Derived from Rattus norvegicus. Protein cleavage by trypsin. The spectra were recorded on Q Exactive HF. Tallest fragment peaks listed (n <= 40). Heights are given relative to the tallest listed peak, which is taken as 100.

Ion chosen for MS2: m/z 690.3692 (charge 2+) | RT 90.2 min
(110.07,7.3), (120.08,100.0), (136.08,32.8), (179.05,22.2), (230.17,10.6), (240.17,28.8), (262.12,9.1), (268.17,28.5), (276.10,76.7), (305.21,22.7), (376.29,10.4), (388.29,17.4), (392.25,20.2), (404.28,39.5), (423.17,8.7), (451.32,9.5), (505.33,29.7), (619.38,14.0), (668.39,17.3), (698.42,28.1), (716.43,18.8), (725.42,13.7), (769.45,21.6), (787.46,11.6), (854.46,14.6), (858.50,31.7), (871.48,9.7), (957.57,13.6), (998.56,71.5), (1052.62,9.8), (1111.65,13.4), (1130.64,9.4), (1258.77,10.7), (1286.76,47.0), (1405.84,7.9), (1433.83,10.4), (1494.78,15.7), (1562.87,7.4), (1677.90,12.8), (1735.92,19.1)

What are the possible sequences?
[TMTpro]-VPAGSAAVFPC[Carbamidomethyl]
Estimated confidence: 0.99
Next best: none found

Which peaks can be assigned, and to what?
ion	m/z
Imm-F	120.08
y1+	179.05
y2+	276.10
intact tag	305.21
a1+	376.29
b1+	404.28
y3+	423.17
b5-H2O+	698.42
b5+	716.43
b6-H2O+	769.45
b6+	787.46
b7+	858.50
b8+	957.57

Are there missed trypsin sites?
Missed cleavages: none.

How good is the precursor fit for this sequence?
The m/z should be 690.3693 in theory, so the error is -0.1 ppm.